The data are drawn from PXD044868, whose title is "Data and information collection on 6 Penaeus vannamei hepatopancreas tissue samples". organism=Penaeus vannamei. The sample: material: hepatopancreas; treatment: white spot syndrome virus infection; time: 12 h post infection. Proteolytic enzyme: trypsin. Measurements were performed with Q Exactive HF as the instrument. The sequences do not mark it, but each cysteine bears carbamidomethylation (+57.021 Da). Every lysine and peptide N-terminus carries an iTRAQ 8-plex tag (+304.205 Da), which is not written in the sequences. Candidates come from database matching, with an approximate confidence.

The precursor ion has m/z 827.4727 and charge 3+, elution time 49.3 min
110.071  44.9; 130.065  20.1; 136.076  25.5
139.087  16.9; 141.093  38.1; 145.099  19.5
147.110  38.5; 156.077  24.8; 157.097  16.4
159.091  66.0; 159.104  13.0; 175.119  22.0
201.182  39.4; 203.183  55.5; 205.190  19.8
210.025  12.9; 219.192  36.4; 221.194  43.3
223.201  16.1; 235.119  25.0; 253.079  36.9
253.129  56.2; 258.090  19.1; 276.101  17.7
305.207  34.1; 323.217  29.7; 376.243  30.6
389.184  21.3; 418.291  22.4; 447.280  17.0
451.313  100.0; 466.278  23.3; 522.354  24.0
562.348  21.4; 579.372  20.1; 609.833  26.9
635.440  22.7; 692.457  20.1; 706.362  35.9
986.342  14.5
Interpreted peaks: 451.313 y1 +K; 522.354 y2 +A; 635.440 y3 +I
Candidate: EIAQSISQGLAENTVIAK
Assignment confidence: uncertain